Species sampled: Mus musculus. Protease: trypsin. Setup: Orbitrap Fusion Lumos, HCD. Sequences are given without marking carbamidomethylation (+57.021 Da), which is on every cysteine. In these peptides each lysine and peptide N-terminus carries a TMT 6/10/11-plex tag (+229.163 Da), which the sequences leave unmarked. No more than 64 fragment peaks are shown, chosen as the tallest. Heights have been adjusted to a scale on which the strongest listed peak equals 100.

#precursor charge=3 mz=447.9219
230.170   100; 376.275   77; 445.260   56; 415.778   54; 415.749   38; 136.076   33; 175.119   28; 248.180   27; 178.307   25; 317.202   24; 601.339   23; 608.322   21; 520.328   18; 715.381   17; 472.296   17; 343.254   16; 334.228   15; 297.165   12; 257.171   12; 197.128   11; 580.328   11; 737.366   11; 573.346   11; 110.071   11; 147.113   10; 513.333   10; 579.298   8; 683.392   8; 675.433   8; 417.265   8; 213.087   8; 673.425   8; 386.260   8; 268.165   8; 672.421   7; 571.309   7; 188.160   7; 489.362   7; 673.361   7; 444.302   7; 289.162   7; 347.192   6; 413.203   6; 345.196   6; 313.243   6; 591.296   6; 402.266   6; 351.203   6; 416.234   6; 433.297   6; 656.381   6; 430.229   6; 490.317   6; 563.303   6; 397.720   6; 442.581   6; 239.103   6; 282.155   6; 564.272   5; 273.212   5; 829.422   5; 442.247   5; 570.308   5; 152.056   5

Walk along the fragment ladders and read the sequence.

The precursor at m/z 447.9219 with charge 3+ has a neutral mass of 1340.744 Da.

b ladder from the N-terminus, baseline proton = 1.007:
b1 343.254: +342.247 = L/I with the terminal +229.16
b2 472.296: +129.042 = E
b3 601.339: +129.043 = E
b4 715.381: +114.042 = N
b5 829.422: +114.041 = N
Taking water and the last b ion from MH+ leaves 494.32 = possibly H + K(+229.16)

These singly charged ions give only part of the sequence: LEENN{494.32}. Any L could be I.

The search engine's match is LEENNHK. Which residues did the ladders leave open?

494.32: HK(tmt), 494.317 by calculation
Total: 1340.745 Da calculated, 1340.744 Da from the precursor.

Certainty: confident, 98%
Fragment ions:
- 230.170: cleaved tag
- 376.275: y1
- 601.339: b3
- 715.381: b4
- 472.296: b2
- 343.254: b1
- 257.171: y2++
- 573.346: a3
- 110.071: imm. H
- 513.333: y2
- 444.302: a2
- 442.581: precursor-NH3+++ isotope
- 829.422: b5
- 442.247: precursor-NH3+++